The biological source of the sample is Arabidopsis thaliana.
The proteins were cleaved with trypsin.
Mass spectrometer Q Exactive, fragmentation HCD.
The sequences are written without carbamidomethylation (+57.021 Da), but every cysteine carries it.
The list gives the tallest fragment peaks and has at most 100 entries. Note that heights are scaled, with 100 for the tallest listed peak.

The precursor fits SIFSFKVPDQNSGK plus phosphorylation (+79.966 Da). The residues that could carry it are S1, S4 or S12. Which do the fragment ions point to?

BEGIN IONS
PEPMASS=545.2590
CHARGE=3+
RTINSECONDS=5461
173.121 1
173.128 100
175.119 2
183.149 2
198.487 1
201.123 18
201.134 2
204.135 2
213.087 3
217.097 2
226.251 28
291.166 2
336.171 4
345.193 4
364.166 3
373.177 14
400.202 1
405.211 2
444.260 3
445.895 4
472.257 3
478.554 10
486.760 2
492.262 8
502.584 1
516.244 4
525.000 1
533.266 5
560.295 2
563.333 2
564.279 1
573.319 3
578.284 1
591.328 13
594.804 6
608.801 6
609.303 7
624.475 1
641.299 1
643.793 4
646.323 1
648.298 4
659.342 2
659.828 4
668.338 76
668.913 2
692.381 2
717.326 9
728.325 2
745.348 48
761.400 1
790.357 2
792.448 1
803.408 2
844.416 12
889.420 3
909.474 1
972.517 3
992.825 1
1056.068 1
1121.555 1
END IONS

Checked against b2 at 201.123, y11^2 at 643.793 and y12^2 at 717.326: S4 fits, no fit for S1. A fit to y7^2 at 373.177, y7 at 745.348 and y8 at 844.416 is obtained with S4 and not with S12. The modification is placed on S4, which gives SIFS(ph)FKVPDQNSGK.

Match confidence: 0.99
Peak annotations: 173.13 is a2, 668.34 is y12-H3PO4^2, 745.35 is y7, 201.12 is b2, 373.18 is y7^2, 844.42 is y8, 478.55 is y12^3, 717.33 is y12^2, 594.80 is y11-H3PO4^2, 533.27 is y5, 643.79 is y11^2, 648.30 is y6, 516.24 is y5-NH3, 972.52 is y9, 889.42 is b7, 213.09 is internal PD, 204.14 is y2, 486.76 is y9^2, 560.30 is y10^2, 728.33 is y7-NH3, 692.38 is b6-H3PO4, 291.17 is y3, 790.36 is b6, 405.21 is y4, 564.28 is b5-H3PO4